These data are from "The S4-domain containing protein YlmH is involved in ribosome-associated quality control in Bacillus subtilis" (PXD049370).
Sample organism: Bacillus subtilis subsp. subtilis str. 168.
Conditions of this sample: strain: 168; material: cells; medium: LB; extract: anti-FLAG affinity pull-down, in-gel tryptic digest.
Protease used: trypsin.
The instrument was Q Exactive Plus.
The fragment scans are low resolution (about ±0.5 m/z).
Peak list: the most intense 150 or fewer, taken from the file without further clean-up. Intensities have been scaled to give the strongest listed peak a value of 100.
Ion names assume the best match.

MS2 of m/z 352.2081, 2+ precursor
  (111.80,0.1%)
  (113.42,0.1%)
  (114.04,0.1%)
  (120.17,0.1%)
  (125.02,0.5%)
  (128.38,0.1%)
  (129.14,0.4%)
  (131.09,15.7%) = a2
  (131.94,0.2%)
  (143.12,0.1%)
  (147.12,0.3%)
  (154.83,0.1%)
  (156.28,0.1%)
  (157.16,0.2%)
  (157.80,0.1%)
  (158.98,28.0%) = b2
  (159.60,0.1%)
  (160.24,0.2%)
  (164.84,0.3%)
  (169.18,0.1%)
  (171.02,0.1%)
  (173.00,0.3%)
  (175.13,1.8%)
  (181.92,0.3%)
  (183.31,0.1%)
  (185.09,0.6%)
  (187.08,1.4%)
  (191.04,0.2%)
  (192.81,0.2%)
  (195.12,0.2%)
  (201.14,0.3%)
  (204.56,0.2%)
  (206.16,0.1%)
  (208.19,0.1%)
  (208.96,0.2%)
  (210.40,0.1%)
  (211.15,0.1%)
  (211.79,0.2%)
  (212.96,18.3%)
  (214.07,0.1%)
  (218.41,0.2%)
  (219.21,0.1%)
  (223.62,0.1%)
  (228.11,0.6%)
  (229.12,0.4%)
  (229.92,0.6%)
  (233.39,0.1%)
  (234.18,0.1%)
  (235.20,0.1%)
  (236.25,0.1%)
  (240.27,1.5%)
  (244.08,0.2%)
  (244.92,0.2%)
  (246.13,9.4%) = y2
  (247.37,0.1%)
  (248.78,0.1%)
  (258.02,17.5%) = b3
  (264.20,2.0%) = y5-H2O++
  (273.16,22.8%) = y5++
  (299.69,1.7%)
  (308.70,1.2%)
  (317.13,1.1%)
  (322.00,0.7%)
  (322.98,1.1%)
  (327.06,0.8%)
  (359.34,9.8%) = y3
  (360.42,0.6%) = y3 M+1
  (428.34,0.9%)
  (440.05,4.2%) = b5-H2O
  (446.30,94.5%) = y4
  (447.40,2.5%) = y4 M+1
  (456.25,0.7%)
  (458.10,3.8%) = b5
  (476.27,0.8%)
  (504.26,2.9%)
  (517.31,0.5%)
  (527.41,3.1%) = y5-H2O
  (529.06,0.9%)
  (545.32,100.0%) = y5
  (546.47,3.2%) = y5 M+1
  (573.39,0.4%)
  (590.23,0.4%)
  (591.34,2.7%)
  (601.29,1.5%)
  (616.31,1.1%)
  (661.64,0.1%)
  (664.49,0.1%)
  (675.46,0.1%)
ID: SAVSIAR, confident, 99%
Modified residues: none | Molecular formula: C29H54N10O10 | Calculated mass: 702.4024 Da | Mass error: -1.1 ppm | Protein match: Uncharacterized protein YdcI (ydcI, O31489) | Location: 437-443 | Protein's organism: Bacillus subtilis | Neutral mass: 702.402 Da